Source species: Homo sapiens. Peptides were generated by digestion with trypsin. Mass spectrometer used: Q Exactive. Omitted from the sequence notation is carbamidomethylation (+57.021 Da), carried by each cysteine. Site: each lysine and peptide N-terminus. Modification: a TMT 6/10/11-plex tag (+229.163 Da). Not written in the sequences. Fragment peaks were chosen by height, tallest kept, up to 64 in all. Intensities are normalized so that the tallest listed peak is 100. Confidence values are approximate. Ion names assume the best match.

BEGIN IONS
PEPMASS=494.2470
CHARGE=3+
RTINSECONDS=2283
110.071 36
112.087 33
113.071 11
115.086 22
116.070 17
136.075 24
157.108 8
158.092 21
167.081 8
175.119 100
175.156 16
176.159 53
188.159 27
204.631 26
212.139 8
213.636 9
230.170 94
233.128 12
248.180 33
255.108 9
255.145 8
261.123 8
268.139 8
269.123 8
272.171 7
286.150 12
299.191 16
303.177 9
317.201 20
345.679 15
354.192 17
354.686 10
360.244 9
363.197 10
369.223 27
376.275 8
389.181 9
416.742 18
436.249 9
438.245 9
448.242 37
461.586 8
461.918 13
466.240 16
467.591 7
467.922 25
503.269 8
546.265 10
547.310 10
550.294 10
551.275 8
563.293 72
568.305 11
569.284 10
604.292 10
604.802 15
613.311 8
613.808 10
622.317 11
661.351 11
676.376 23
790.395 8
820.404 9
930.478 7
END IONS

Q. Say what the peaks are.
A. {"110.071": "imm H", "112.087": "imm R-NH3", "136.075": "imm Y", "157.108": "y1-H2O", "158.092": "y1-NH3", "175.119": "y1", "230.170": "whole tag", "286.150": "y2-NH3", "303.177": "y2", "354.192": "b4-H3PO4 2+", "389.181": "internal PYQ", "416.742": "y6 2+", "436.249": "b2-H3PO4", "461.586": "p-H3PO4 3+", "466.240": "y3", "546.265": "y4-NH3", "551.275": "b3-H3PO4", "563.293": "y4", "676.376": "y5", "930.478": "y7-NH3"}

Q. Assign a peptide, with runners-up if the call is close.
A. {"S[Phospho]HDRLPYQR": "99%"}

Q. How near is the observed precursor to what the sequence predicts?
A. Taking 494.2468 as the calculated m/z, the error equals +0.3 ppm.